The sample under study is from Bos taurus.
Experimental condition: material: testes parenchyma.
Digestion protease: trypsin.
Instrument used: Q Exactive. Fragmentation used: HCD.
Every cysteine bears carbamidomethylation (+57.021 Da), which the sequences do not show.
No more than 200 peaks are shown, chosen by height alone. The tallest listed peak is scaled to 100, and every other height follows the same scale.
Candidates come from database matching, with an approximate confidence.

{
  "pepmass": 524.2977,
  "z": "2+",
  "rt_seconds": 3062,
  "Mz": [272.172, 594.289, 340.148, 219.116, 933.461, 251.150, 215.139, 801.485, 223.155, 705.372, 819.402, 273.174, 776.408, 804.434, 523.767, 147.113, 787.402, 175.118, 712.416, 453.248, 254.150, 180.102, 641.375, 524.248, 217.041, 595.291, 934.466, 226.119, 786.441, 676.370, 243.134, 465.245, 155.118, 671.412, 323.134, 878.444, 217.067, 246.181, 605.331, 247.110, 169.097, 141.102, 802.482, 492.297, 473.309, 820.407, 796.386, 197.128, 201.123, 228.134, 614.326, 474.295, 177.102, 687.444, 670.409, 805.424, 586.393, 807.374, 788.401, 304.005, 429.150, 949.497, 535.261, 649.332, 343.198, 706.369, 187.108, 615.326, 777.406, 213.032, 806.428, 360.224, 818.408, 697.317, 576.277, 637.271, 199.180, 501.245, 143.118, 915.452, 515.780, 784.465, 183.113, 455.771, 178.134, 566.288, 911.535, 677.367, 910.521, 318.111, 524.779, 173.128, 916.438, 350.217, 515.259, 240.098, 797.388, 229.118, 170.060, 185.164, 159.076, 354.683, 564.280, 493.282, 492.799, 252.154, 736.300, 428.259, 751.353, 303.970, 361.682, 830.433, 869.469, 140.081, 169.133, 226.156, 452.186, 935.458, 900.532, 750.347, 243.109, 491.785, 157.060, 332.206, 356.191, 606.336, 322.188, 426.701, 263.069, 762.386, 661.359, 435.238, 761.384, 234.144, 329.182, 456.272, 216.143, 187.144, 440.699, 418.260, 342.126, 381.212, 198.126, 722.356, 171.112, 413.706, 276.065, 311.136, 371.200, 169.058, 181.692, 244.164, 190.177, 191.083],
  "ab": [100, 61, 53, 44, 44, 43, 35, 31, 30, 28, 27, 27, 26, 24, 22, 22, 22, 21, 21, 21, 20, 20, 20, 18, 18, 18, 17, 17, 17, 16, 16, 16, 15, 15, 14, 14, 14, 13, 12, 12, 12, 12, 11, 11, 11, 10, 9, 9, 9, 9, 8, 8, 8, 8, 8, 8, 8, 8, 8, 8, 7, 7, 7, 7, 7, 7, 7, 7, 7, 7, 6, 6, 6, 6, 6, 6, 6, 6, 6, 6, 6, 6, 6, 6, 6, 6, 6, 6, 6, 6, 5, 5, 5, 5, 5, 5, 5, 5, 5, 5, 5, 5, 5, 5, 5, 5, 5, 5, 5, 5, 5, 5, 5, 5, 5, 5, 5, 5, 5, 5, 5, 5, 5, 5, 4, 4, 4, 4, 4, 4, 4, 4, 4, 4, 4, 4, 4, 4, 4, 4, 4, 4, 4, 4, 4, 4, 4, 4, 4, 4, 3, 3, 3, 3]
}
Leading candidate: M[+15.9949]VNTLLNVK (0.90)
Calculated mass: 1046.5794 Da
Error: +1.4 ppm
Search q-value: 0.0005
Order taken from the database: M1-V2
Explained peaks:
147.113,y1
183.113,b2-CH4SO
219.116,a2
246.181,y2
247.110,b2
343.198,y3-NH3
360.224,y3
473.309,y4
492.297,prec-CH4SO(2+)
492.799,prec-CH4SO(2+) 13C
515.780,prec-NH3(2+)
586.393,y5
670.409,y6-NH3
687.444,y6
801.485,y7
802.482,y7 13C
Probably mixed in: ANEHQGIGFLNDPR, charge 3, m/z 523.26; its peaks: y1 175.118, y2 272.172, b4 452.186, y4 501.245, y5 614.326, b6 637.271, b8 807.374